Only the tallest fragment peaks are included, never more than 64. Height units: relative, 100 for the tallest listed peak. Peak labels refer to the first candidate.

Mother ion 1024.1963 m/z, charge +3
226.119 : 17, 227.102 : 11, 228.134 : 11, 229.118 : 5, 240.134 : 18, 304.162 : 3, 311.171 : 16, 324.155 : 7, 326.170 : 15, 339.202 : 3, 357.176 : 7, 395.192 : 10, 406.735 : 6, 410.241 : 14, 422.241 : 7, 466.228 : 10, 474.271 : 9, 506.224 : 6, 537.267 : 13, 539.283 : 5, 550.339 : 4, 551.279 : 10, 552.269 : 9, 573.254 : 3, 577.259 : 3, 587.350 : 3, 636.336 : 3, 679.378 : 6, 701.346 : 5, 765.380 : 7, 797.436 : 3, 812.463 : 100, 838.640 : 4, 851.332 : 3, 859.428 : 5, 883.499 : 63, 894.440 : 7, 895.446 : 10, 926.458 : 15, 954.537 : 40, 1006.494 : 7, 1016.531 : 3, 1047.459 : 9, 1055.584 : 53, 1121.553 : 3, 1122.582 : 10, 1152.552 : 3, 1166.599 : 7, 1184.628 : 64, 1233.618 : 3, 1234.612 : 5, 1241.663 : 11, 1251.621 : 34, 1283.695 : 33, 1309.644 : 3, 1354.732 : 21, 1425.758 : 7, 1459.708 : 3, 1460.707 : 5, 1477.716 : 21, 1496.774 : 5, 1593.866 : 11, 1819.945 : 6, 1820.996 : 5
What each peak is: 304.162 -> y2 +ER; 474.271 -> y4 +AV; 587.350 -> y5 +I; 812.463 -> y7 +PQ; 406.735 -> y7^2+; 883.499 -> y8 +A; 954.537 -> y9 +A; 1055.584 -> y10 +T; 1184.628 -> y11 +E; 1283.695 -> y12 +V; 1354.732 -> y13 +A; 1425.758 -> y14 +A; 1593.866 -> y16 +PA; 797.436 -> y16^2+; 1819.945 -> y18 +PE; 228.134 -> b2 +VQ; 357.176 -> b3 +E; 573.254 -> b5 +SE; 701.346 -> b6 +K; 926.458 -> b8 +PQ; 1122.582 -> b10 +PV; 1251.621 -> b11 +E; 1477.716 -> b13 +PE; 894.440 -> b17^2+; 1233.618 -> b11-18; 1459.708 -> b13-18; 1121.553 -> b22-17^2+; 226.119 -> internal-PQ; 227.102 -> internal-EP; 229.118 -> internal-VE; 240.134 -> internal-PAA; 311.171 -> internal-PAAA; 324.155 -> internal-PEP; 326.170 -> internal-PVE; 339.202 -> internal-PQI; 395.192 -> internal-PEPA; 410.241 -> internal-APQI; 422.241 -> internal-PQPV; 466.228 -> internal-PEPAA; 537.267 -> internal-PEPAAA; 539.283 -> internal-PAAAVE; 551.279 -> internal-PQPVE; 552.269 -> internal-PVEPE
Potential peptides:
1) VQESEKPQPVEPEPAAAVETAAPQIAVER, probability 0.99
Molecular formula: C133H216N36O47; Calculated monoisotopic mass: 3069.5619 Da; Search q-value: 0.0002; Protein match: Signal recognition particle receptor FtsY (ftsY, A0A2T9Q9Q0); Residues: 73-101; Protein's organism: Salmonella enterica; Stretches of unproven order: V1-Q2, S4-E5, P7-Q8, P9-V10, P12-E13, P14-A15, P23-Q24, A26-V27, E28-R29

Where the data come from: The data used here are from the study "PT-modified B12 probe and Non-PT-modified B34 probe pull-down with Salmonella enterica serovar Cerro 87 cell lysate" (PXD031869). Sample organism: Salmonella enterica subsp. enterica serovar Cerro. The enzyme used for digestion was trypsin. Note that the instrument was Q Exactive.